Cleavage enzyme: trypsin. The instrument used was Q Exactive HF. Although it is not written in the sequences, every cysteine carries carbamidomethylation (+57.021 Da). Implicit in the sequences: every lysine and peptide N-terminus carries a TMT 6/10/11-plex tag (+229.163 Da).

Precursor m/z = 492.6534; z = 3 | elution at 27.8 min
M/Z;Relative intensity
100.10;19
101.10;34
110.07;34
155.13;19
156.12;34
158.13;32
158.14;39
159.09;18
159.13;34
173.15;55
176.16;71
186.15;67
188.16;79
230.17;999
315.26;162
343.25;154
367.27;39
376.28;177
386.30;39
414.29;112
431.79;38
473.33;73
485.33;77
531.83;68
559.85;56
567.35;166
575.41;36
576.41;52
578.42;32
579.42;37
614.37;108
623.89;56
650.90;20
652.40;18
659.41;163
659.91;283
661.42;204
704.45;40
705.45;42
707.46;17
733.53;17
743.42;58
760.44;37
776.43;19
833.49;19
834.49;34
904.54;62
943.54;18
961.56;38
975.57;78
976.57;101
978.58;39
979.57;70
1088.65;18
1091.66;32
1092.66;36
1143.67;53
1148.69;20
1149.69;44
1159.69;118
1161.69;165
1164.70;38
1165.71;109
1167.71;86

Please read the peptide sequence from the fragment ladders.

The 3+ precursor at m/z 492.6534 corresponds to a neutral mass of 1474.938 Da.

b ions read from the N-terminal end; the starting point is a proton (1.007):
b1 343.25: +342.24 = L/I with the terminal +229.16
b2 414.29: +71.04 = A
b3 485.33: +71.04 = A
b4 614.37: +129.04 = E
b5 743.42: +129.05 = E
From the final b ion to the full peptide (MH+, water subtracted): 714.52 = maybe K(+229.16) + K(+229.16)

Partial sequence: LAAEE[714.52 Da]. Each L may be isoleucine.

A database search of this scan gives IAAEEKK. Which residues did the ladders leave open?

K(tmt)K(tmt) weighs 714.516, for the gap of 714.52.
Peptide mass: 1474.933 Da (calculated).

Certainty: high, 99%
Fragment matches: y1 376.28, y2 733.53, y2^2+ 367.27, y3^2+ 431.79, y5^2+ 531.83, y6^2+ 567.35, b1 343.25, b2 414.29, b3 485.33, b4 614.37, b5 743.42, a1 315.26, a2 386.30, tag ion 230.17